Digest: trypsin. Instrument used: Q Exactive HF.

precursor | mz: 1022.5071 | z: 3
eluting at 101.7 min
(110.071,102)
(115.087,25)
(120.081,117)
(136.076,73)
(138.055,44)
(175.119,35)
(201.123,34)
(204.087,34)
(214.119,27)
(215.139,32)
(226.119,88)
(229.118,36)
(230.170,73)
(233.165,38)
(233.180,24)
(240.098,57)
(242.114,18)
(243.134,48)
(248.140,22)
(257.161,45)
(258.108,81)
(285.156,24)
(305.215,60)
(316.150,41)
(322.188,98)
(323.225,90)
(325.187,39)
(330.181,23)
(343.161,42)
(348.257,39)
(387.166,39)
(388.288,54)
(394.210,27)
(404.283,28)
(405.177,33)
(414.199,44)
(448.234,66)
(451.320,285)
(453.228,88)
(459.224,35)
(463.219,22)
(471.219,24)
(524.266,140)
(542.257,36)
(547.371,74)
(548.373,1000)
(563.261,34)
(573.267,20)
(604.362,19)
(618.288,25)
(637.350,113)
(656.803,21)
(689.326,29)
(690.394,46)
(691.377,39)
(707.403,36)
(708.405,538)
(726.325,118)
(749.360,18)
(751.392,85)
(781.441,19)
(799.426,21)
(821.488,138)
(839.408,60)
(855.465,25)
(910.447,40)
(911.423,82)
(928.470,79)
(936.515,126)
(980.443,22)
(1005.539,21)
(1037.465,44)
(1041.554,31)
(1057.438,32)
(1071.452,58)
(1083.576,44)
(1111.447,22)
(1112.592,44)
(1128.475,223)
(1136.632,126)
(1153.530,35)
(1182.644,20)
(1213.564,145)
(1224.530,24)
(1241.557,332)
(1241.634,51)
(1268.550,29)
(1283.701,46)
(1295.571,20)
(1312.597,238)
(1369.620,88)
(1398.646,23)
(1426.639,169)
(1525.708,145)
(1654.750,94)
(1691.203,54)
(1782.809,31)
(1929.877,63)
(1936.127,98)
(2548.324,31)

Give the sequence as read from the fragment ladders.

The uncharged mass of the precursor at m/z 1022.5071 (3+) is 3064.499 Da.

y ladder from the C-terminus, baseline water + proton = 19.018:
y1 451.320: +432.302 = K(+304.21)
y2 548.373: +97.053 = P
y3 708.405: +160.032 = C(+57.02)
y4 821.488: +113.083 = L/I
y5 936.515: +115.027 = D
y7 1136.632: +200.117 = a gap (could be L/I + S, or T + V, in either order)
y8 1283.701: +147.069 = F
Whole peptide (MH+) minus the last y ion: 1781.81 = an unassigned stretch

Series: b; read from: N-terminus; start: a proton (1.007):
b? 322.188: +321.181 = an unassigned stretch
b? 453.228: +131.040 = M
b? 524.266: +71.038 = A
b? 637.350: +113.084 = L/I
b? 751.392: +114.042 = N
b? 911.423: +160.031 = C(+57.02)
b? 1071.452: +160.029 = C(+57.02)
b? 1128.475: +57.023 = G
b? 1241.557: +113.082 = L/I
b? 1312.597: +71.040 = A
b? 1369.620: +57.023 = G
b? 1426.639: +57.019 = G
b? 1525.708: +99.069 = V
b? 1654.750: +129.042 = E
b? 1782.809: +128.059 = Q
b? 1929.877: +147.068 = F

From these steps alone: [321.181 Da]MALNC[Carbamidomethyl]C[Carbamidomethyl]GLAGGVEQF[200.117 Da]DLC[Carbamidomethyl]PK[TMTpro]. Each L may be isoleucine.

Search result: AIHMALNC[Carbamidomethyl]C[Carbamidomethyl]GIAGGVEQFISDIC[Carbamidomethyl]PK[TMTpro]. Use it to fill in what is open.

321.181: AIH, 321.180 by calculation
200.117: IS, 200.116 by calculation
Peptide mass: 3064.493 Da (calculated).

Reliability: almost certain
Assigned peaks:
- immonium H, 110.071
- immonium F, 120.081
- int. IS, 201.123
- int. GGV, 214.119
- int. VE, 229.118
- int. EQ-H2O, 240.098
- int. EQ, 258.108
- int. AGGV, 285.156
- intact tag, 305.215
- int. ISD, 316.150
- b3, 322.188
- int. GGVE, 343.161
- int. EQF-H2O, 387.166
- int. EQF, 405.177
- int. GVEQ, 414.199
- y1, 451.320
- b4, 453.228
- int. FISD, 463.219
- b5, 524.266
- y2, 548.373
- b6, 637.350
- b12++, 656.803
- y3-H2O, 690.394
- y3-NH3, 691.377
- y3, 708.405
- b7, 751.392
- y4, 821.488
- b8, 911.423
- y5, 936.515
- y6-H2O, 1005.539
- b9, 1071.452
- b10-NH3, 1111.447
- b10, 1128.475
- y7, 1136.632
- a11, 1213.564
- b11-NH3, 1224.530
- b11, 1241.557
- y8, 1283.701
- b12-NH3, 1295.571
- b12, 1312.597
- b13, 1369.620
- a14, 1398.646
- b14, 1426.639
- b15, 1525.708
- b16, 1654.750
- b17, 1782.809
- b18, 1929.877